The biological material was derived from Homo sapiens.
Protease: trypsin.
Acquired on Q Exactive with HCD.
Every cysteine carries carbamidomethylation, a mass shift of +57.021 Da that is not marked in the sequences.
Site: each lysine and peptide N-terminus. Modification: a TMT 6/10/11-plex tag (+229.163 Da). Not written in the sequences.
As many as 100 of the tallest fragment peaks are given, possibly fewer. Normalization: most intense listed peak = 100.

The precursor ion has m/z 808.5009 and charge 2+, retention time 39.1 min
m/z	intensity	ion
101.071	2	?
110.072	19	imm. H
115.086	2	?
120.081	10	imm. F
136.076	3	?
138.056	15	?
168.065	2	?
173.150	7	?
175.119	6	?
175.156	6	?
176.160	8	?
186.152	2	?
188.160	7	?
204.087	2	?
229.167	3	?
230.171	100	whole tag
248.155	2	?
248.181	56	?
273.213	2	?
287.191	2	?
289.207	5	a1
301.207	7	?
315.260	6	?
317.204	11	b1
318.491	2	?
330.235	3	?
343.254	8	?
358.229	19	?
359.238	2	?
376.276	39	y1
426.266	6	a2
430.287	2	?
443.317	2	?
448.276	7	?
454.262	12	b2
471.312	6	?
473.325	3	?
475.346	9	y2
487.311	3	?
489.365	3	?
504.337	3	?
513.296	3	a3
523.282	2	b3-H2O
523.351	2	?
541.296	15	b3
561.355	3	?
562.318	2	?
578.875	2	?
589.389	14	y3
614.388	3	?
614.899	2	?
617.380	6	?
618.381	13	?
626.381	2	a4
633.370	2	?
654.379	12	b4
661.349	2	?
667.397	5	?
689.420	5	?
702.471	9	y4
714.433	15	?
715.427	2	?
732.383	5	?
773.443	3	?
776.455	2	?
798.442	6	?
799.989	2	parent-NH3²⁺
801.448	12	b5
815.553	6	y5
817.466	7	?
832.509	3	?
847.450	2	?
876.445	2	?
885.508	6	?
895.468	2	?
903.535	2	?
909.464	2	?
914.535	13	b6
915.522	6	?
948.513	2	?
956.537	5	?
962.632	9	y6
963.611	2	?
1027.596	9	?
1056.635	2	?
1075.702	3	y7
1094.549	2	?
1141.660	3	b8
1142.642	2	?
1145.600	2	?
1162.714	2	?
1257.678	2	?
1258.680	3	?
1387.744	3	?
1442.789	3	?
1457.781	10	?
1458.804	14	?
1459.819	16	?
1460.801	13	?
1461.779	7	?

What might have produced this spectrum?
- SHSIFLINVK [0.99]

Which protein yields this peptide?
Kinesin-1 heavy chain (KIF5B, P33176), residues 204 to 213.